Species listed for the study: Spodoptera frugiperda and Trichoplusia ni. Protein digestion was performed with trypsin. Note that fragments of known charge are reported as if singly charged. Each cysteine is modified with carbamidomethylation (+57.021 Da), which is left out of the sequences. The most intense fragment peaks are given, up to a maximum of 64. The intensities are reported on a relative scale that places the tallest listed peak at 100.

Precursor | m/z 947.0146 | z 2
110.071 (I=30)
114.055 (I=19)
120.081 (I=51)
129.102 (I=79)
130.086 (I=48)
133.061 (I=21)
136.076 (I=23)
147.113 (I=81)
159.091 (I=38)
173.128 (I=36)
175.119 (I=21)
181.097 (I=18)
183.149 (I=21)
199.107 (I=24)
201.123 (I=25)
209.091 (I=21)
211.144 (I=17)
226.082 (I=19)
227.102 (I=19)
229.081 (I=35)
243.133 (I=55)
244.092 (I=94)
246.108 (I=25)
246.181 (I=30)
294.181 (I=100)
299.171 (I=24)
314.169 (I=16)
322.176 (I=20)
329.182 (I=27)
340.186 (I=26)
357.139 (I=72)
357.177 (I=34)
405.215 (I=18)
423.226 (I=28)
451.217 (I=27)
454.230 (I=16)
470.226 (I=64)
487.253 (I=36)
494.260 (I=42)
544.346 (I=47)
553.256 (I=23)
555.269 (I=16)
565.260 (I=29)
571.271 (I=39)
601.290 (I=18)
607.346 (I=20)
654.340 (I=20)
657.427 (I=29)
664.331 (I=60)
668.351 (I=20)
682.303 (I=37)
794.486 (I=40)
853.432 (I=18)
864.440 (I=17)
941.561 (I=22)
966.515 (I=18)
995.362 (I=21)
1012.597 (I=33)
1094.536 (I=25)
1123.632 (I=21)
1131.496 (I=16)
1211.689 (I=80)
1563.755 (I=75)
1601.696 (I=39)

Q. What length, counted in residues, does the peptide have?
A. Its length is 17 residues.

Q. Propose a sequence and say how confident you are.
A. {"EPLENVAQAFHIGQIVK": "high, 99%"}

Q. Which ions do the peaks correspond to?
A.
| m/z | ion |
|---|---|
| 110.071 | imm H |
| 120.081 | imm F |
| 129.102 | y1-H2O |
| 130.086 | y1-NH3 |
| 147.113 | y1 |
| 199.107 | a2 |
| 209.091 | b2-H2O |
| 227.102 | b2 |
| 246.181 | y2 |
| 299.171 | internal-VAQ |
| 322.176 | b3-H2O |
| 340.186 | b3 |
| 357.177 | internal-LEN |
| 451.217 | b4-H2O |
| 454.230 | internal-PLEN |
| 544.346 | y5 |
| 565.260 | b5-H2O |
| 657.427 | y6 |
| 664.331 | b6-H2O |
| 794.486 | y7 |
| 941.561 | y8 |
| 1012.597 | y9 |
| 1123.632 | y10-NH3 |
| 1211.689 | y11 |

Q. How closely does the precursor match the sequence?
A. We calculate m/z 947.0151, so the error is -0.5 ppm.

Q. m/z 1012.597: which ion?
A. The ion at m/z 1012.597 is y9, corresponding to the last 9 residues (AFHIGQIVK), charge 1+.

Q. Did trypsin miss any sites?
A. No, none.